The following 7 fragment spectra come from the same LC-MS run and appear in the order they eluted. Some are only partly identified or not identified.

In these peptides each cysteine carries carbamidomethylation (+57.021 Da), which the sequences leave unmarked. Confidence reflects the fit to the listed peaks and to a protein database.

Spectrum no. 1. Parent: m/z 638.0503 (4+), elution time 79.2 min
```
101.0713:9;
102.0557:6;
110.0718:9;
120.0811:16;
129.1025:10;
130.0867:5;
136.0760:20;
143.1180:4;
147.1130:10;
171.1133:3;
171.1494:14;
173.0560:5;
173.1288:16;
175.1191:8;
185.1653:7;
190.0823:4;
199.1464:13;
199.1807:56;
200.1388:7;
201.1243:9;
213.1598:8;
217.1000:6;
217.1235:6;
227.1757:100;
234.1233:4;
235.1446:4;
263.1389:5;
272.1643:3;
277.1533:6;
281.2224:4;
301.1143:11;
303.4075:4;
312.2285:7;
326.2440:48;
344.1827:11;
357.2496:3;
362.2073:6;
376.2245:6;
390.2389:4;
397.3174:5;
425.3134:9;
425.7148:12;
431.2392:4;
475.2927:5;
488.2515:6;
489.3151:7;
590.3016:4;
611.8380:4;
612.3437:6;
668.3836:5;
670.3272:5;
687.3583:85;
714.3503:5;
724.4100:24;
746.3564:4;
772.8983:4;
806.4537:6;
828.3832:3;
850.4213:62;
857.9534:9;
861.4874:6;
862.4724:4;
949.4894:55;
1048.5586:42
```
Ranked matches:
1. KPFDPENTEEAEFHVDESTTVK (60%)
Fragment assignments:
```
101.0713:9 [?];
102.0557:6 [immonium E];
110.0718:9 [immonium H];
120.0811:16 [immonium F];
129.1025:10 [y1-H2O];
130.0867:5 [y1-NH3];
136.0760:20 [?];
143.1180:4 [?];
147.1130:10 [y1];
171.1133:3 [?];
171.1494:14 [?];
173.0560:5 [?];
173.1288:16 [?];
175.1191:8 [?];
185.1653:7 [?];
190.0823:4 [?];
199.1464:13 [?];
199.1807:56 [?];
200.1388:7 [?];
201.1243:9 [?];
213.1598:8 [?];
217.1000:6 [?];
217.1235:6 [?];
227.1757:100 [?];
234.1233:4 [?];
235.1446:4 [?];
263.1389:5 [?];
272.1643:3 [?];
277.1533:6 [?];
281.2224:4 [?];
301.1143:11 [?];
303.4075:4 [?];
312.2285:7 [?];
326.2440:48 [?];
344.1827:11 [?];
357.2496:3 [?];
362.2073:6 [?];
376.2245:6 [?];
390.2389:4 [?];
397.3174:5 [?];
425.3134:9 [?];
425.7148:12 [?];
431.2392:4 [?];
475.2927:5 [?];
488.2515:6 [b4];
489.3151:7 [?];
590.3016:4 [?];
611.8380:4 [?];
612.3437:6 [?];
668.3836:5 [?];
670.3272:5 [?];
687.3583:85 [?];
714.3503:5 [b6];
724.4100:24 [?];
746.3564:4 [y13^2];
772.8983:4 [?];
806.4537:6 [?];
828.3832:3 [b7];
850.4213:62 [?];
857.9534:9 [?];
861.4874:6 [?];
862.4724:4 [?];
949.4894:55 [?];
1048.5586:42 [?]
```
Another precursor seems to contribute: LLVVYPWTQR (2+, m/z 637.87): y1 = 175.1191; b2 = 227.1757; b3 = 326.2440; b4 = 425.3134; y4 = 590.3016; y5 = 687.3583; y6 = 850.4213; y7 = 949.4894; y8 = 1048.5586

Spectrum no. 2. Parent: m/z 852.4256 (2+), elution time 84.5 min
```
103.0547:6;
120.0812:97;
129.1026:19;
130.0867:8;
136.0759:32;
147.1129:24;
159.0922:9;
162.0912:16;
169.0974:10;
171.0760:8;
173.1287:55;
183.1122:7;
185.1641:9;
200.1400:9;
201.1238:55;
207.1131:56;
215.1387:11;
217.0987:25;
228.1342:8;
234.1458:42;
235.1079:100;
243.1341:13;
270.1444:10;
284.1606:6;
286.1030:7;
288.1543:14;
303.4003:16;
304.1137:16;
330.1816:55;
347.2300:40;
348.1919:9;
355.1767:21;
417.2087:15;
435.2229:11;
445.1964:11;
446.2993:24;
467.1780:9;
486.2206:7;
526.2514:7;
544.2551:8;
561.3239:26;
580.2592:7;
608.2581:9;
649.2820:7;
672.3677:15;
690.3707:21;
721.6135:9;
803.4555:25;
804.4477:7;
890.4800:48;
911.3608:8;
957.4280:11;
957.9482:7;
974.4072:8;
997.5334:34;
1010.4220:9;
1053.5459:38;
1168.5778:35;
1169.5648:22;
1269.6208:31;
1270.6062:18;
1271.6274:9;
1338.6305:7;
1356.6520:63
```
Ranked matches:
1. FSISTDYSLEDVLSK (99%)
Fragment assignments:
```
103.0547:6 [?];
120.0812:97 [immonium F];
129.1026:19 [y1-H2O];
130.0867:8 [y1-NH3];
136.0759:32 [immonium Y];
147.1129:24 [y1];
159.0922:9 [?];
162.0912:16 [?];
169.0974:10 [?];
171.0760:8 [?];
173.1287:55 [int(SI-CO)];
183.1122:7 [int(SI-H2O)];
185.1641:9 [?];
200.1400:9 [?];
201.1238:55 [int(SI)];
207.1131:56 [a2];
215.1387:11 [int(LE-CO)];
217.0987:25 [b2-H2O];
228.1342:8 [?];
234.1458:42 [y2];
235.1079:100 [b2];
243.1341:13 [int(LE)];
270.1444:10 [int(SIS-H2O)];
284.1606:6 [?];
286.1030:7 [int(STD-H2O)];
288.1543:14 [int(SIS)];
303.4003:16 [?];
304.1137:16 [int(STD)];
330.1816:55 [b3-H2O];
347.2300:40 [y3];
348.1919:9 [b3];
355.1767:21 [?];
417.2087:15 [b4-H2O];
435.2229:11 [b4];
445.1964:11 [int(SLED)];
446.2993:24 [y4];
467.1780:9 [int(STDY)];
486.2206:7 [?];
526.2514:7 [?];
544.2551:8 [?];
561.3239:26 [y5];
580.2592:7 [?];
608.2581:9 [?];
649.2820:7 [?];
672.3677:15 [y6-H2O];
690.3707:21 [y6];
721.6135:9 [?];
803.4555:25 [y7];
804.4477:7 [?];
890.4800:48 [y8];
911.3608:8 [?];
957.4280:11 [?];
957.9482:7 [?];
974.4072:8 [?];
997.5334:34 [?];
1010.4220:9 [?];
1053.5459:38 [y9];
1168.5778:35 [y10];
1169.5648:22 [?];
1269.6208:31 [y11];
1270.6062:18 [?];
1271.6274:9 [?];
1338.6305:7 [y12-H2O];
1356.6520:63 [y12]
```

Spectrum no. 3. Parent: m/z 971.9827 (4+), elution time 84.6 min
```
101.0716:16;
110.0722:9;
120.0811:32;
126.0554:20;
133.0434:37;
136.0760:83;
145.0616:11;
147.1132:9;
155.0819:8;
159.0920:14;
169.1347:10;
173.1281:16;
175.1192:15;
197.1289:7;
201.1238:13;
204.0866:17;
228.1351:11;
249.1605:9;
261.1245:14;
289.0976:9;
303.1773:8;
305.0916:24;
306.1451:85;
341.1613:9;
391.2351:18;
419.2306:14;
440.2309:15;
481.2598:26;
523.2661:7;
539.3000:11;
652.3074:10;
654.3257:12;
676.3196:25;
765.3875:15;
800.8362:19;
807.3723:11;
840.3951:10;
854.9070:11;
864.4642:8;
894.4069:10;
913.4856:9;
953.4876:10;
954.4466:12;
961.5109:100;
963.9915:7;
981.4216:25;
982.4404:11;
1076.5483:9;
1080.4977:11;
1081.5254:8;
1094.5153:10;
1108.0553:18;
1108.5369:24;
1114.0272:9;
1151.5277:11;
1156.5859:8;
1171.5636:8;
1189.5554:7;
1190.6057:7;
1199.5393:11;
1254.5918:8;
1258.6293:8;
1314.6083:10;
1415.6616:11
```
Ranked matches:
1. AAYIPGWVVDGEIQGNPPRPEM(ox)TEATQPVLENFSR (90%)
Fragment assignments:
```
101.0716:16 [immonium Q];
110.0722:9 [?];
120.0811:32 [immonium F];
126.0554:20 [?];
133.0434:37 [?];
136.0760:83 [immonium Y];
145.0616:11 [?];
147.1132:9 [?];
155.0819:8 [int(PG)];
159.0920:14 [immonium W];
169.1347:10 [int(PV-CO)];
173.1281:16 [?];
175.1192:15 [y1];
197.1289:7 [int(PV)];
201.1238:13 [?];
204.0866:17 [?];
228.1351:11 [?];
249.1605:9 [?];
261.1245:14 [?];
289.0976:9 [?];
303.1773:8 [?];
305.0916:24 [?];
306.1451:85 [b3];
341.1613:9 [int(PGW)];
391.2351:18 [a4];
419.2306:14 [b4];
440.2309:15 [int(PGWV)];
481.2598:26 [y8^2];
523.2661:7 [y4];
539.3000:11 [int(PGWVV)];
652.3074:10 [y5];
654.3257:12 [int(PGWVVD)];
676.3196:25 [?];
765.3875:15 [y6];
800.8362:19 [?];
807.3723:11 [?];
840.3951:10 [?];
854.9070:11 [?];
864.4642:8 [y7];
894.4069:10 [?];
913.4856:9 [?];
953.4876:10 [?];
954.4466:12 [?];
961.5109:100 [y8];
963.9915:7 [?];
981.4216:25 [?];
982.4404:11 [?];
1076.5483:9 [?];
1080.4977:11 [?];
1081.5254:8 [?];
1094.5153:10 [?];
1108.0553:18 [y19^2];
1108.5369:24 [?];
1114.0272:9 [?];
1151.5277:11 [?];
1156.5859:8 [?];
1171.5636:8 [?];
1189.5554:7 [?];
1190.6057:7 [y10];
1199.5393:11 [?];
1254.5918:8 [?];
1258.6293:8 [b12];
1314.6083:10 [?];
1415.6616:11 [?]
```

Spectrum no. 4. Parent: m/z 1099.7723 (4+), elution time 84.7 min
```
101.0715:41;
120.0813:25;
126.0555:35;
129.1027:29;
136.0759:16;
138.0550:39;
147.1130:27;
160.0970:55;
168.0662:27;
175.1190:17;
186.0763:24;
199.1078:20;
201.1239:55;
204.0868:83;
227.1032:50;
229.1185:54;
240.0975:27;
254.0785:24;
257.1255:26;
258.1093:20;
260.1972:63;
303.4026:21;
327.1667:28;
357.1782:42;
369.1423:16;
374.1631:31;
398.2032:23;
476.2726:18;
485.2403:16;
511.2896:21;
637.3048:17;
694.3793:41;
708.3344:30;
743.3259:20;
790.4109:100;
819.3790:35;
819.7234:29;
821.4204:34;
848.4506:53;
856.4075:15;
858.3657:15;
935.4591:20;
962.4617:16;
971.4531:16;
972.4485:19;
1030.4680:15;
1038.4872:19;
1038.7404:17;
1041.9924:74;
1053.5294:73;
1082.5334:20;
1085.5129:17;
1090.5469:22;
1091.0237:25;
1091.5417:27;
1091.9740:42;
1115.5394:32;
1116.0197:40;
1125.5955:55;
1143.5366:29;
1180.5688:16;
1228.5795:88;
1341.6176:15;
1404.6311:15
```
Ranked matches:
1. VEQQEEILRPDTTDQGTPEFPEEELCSGKPFDAFTDLK (90%)
Fragment assignments:
```
101.0715:41 [immonium Q];
120.0813:25 [immonium F];
126.0555:35 [?];
129.1027:29 [y1-H2O];
136.0759:16 [?];
138.0550:39 [?];
147.1130:27 [y1];
160.0970:55 [?];
168.0662:27 [?];
175.1190:17 [?];
186.0763:24 [?];
199.1078:20 [?];
201.1239:55 [a2];
204.0868:83 [?];
227.1032:50 [?];
229.1185:54 [b2];
240.0975:27 [?];
254.0785:24 [?];
257.1255:26 [?];
258.1093:20 [?];
260.1972:63 [y2];
303.4026:21 [?];
327.1667:28 [?];
357.1782:42 [b3];
369.1423:16 [?];
374.1631:31 [?];
398.2032:23 [?];
476.2726:18 [y4];
485.2403:16 [b4];
511.2896:21 [?];
637.3048:17 [?];
694.3793:41 [y6];
708.3344:30 [?];
743.3259:20 [b6];
790.4109:100 [?];
819.3790:35 [y21^3];
819.7234:29 [?];
821.4204:34 [?];
848.4506:53 [?];
856.4075:15 [b7];
858.3657:15 [?];
935.4591:20 [?];
962.4617:16 [b17-NH3^2];
971.4531:16 [?];
972.4485:19 [?];
1030.4680:15 [?];
1038.4872:19 [?];
1038.7404:17 [?];
1041.9924:74 [y18^2];
1053.5294:73 [y9];
1082.5334:20 [?];
1085.5129:17 [?];
1090.5469:22 [?];
1091.0237:25 [?];
1091.5417:27 [?];
1091.9740:42 [?];
1115.5394:32 [y19^2];
1116.0197:40 [?];
1125.5955:55 [b9];
1143.5366:29 [?];
1180.5688:16 [?];
1228.5795:88 [y21^2];
1341.6176:15 [?];
1404.6311:15 [?]
```

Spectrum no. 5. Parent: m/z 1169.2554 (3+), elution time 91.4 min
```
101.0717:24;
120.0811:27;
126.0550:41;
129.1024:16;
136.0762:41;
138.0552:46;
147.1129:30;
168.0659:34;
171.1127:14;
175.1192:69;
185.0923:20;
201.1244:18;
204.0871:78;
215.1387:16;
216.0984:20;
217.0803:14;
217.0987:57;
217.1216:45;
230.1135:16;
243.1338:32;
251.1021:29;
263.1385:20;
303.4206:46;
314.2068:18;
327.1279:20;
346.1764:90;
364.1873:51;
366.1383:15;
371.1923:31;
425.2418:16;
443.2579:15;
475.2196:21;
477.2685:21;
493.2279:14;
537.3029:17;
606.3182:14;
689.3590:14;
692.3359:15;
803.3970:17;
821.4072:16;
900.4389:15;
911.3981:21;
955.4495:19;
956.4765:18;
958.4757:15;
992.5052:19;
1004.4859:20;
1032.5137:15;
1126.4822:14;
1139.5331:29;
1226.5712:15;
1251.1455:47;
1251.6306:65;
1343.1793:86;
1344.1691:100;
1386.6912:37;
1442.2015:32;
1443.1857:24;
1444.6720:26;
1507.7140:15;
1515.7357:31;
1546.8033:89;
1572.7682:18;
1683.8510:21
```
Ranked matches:
1. YSILEQSPSPPMLFTMHPSTGVITTTSAQLDR (90%)
Fragment assignments:
```
101.0717:24 [immonium Q];
120.0811:27 [immonium F];
126.0550:41 [?];
129.1024:16 [?];
136.0762:41 [immonium Y];
138.0552:46 [?];
147.1129:30 [?];
168.0659:34 [?];
171.1127:14 [?];
175.1192:69 [y1];
185.0923:20 [?];
201.1244:18 [?];
204.0871:78 [?];
215.1387:16 [?];
216.0984:20 [?];
217.0803:14 [?];
217.0987:57 [?];
217.1216:45 [?];
230.1135:16 [?];
243.1338:32 [?];
251.1021:29 [b2];
263.1385:20 [?];
303.4206:46 [?];
314.2068:18 [int(SIL)];
327.1279:20 [?];
346.1764:90 [b3-H2O];
364.1873:51 [b3];
366.1383:15 [?];
371.1923:31 [int(LEQ)];
425.2418:16 [?];
443.2579:15 [?];
475.2196:21 [?];
477.2685:21 [b4];
493.2279:14 [?];
537.3029:17 [?];
606.3182:14 [b5];
689.3590:14 [y6];
692.3359:15 [?];
803.3970:17 [b7-H2O];
821.4072:16 [b7];
900.4389:15 [b8-H2O];
911.3981:21 [?];
955.4495:19 [?];
956.4765:18 [?];
958.4757:15 [y18^2];
992.5052:19 [y9];
1004.4859:20 [?];
1032.5137:15 [?];
1126.4822:14 [?];
1139.5331:29 [?];
1226.5712:15 [?];
1251.1455:47 [y23^2];
1251.6306:65 [?];
1343.1793:86 [y25^2];
1344.1691:100 [?];
1386.6912:37 [y26^2];
1442.2015:32 [y27-NH3^2];
1443.1857:24 [?];
1444.6720:26 [?];
1507.7140:15 [?];
1515.7357:31 [?];
1546.8033:89 [y15];
1572.7682:18 [b14-H2O];
1683.8510:21 [y16]
```

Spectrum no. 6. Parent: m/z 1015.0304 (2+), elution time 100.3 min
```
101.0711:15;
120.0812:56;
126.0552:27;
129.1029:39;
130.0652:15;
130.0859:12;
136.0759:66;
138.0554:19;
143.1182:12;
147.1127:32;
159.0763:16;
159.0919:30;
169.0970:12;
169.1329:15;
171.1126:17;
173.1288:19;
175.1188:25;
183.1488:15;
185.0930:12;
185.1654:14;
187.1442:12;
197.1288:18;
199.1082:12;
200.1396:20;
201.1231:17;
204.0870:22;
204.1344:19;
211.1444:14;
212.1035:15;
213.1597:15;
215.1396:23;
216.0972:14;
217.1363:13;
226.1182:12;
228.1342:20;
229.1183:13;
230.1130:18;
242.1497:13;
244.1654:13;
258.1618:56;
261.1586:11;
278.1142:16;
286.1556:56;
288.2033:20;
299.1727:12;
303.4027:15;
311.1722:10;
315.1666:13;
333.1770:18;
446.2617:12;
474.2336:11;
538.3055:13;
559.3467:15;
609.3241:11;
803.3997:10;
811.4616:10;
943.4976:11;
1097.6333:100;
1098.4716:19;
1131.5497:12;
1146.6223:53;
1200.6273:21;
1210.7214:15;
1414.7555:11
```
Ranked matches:
1. WVLTDGPNPPYMVLLEGK (90%)
Fragment assignments:
```
101.0711:15 [?];
120.0812:56 [?];
126.0552:27 [?];
129.1029:39 [y1-H2O];
130.0652:15 [?];
130.0859:12 [y1-NH3];
136.0759:66 [immonium Y];
138.0554:19 [?];
143.1182:12 [?];
147.1127:32 [y1];
159.0763:16 [?];
159.0919:30 [immonium W];
169.0970:12 [?];
169.1329:15 [?];
171.1126:17 [?];
173.1288:19 [?];
175.1188:25 [?];
183.1488:15 [?];
185.0930:12 [?];
185.1654:14 [?];
187.1442:12 [?];
197.1288:18 [?];
199.1082:12 [?];
200.1396:20 [?];
201.1231:17 [?];
204.0870:22 [?];
204.1344:19 [y2];
211.1444:14 [?];
212.1035:15 [?];
213.1597:15 [?];
215.1396:23 [?];
216.0972:14 [?];
217.1363:13 [?];
226.1182:12 [?];
228.1342:20 [?];
229.1183:13 [?];
230.1130:18 [?];
242.1497:13 [?];
244.1654:13 [?];
258.1618:56 [a2];
261.1586:11 [?];
278.1142:16 [?];
286.1556:56 [b2];
288.2033:20 [?];
299.1727:12 [?];
303.4027:15 [?];
311.1722:10 [?];
315.1666:13 [y3-H2O];
333.1770:18 [y3];
446.2617:12 [y4];
474.2336:11 [?];
538.3055:13 [?];
559.3467:15 [y5];
609.3241:11 [?];
803.3997:10 [?];
811.4616:10 [?];
943.4976:11 [?];
1097.6333:100 [?];
1098.4716:19 [?];
1131.5497:12 [?];
1146.6223:53 [y10];
1200.6273:21 [?];
1210.7214:15 [?];
1414.7555:11 [?]
```

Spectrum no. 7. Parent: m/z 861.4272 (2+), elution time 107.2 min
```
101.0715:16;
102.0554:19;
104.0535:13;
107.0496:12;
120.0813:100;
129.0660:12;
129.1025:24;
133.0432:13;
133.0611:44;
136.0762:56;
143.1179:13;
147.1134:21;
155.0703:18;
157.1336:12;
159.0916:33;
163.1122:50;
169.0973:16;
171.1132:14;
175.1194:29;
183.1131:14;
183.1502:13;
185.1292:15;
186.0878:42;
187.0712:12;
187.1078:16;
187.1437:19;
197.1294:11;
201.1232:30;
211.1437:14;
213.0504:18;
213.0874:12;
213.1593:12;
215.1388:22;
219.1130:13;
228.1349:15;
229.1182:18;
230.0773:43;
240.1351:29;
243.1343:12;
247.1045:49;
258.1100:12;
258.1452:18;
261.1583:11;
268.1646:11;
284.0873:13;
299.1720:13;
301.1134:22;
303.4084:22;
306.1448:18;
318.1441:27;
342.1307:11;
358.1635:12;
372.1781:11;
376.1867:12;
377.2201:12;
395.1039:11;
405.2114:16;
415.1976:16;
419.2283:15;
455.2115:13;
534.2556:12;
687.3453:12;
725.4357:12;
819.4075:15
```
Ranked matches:
1. VSAFIDWIEETIANN (99%)
Fragment assignments:
```
101.0715:16 [?];
102.0554:19 [immonium E];
104.0535:13 [?];
107.0496:12 [?];
120.0813:100 [immonium F];
129.0660:12 [?];
129.1025:24 [?];
133.0432:13 [?];
133.0611:44 [y1];
136.0762:56 [?];
143.1179:13 [?];
147.1134:21 [?];
155.0703:18 [?];
157.1336:12 [?];
159.0916:33 [immonium W];
163.1122:50 [?];
169.0973:16 [b2-H2O];
171.1132:14 [?];
175.1194:29 [?];
183.1131:14 [?];
183.1502:13 [?];
185.1292:15 [?];
186.0878:42 [?];
187.0712:12 [?];
187.1078:16 [b2];
187.1437:19 [?];
197.1294:11 [?];
201.1232:30 [?];
211.1437:14 [?];
213.0504:18 [?];
213.0874:12 [?];
213.1593:12 [?];
215.1388:22 [?];
219.1130:13 [?];
228.1349:15 [?];
229.1182:18 [?];
230.0773:43 [y2-NH3];
240.1351:29 [b3-H2O];
243.1343:12 [?];
247.1045:49 [y2];
258.1100:12 [?];
258.1452:18 [b3];
261.1583:11 [?];
268.1646:11 [?];
284.0873:13 [?];
299.1720:13 [int(IAN)];
301.1134:22 [y3-NH3];
303.4084:22 [?];
306.1448:18 [int(SAF)];
318.1441:27 [y3];
342.1307:11 [?];
358.1635:12 [?];
372.1781:11 [int(IEE)];
376.1867:12 [int(FID)];
377.2201:12 [a4];
395.1039:11 [?];
405.2114:16 [b4];
415.1976:16 [int(IDW)];
419.2283:15 [int(SAFI)];
455.2115:13 [?];
534.2556:12 [?];
687.3453:12 [?];
725.4357:12 [?];
819.4075:15 [b7]
```

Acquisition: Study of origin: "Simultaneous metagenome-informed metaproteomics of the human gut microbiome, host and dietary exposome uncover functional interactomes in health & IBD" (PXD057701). Organisms in this study: Homo sapiens and Mus musculus. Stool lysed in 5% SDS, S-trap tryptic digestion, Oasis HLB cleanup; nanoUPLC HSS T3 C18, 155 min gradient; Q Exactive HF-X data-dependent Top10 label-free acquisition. Proteins were cut into peptides with trypsin. Method used for fragmentation: HCD.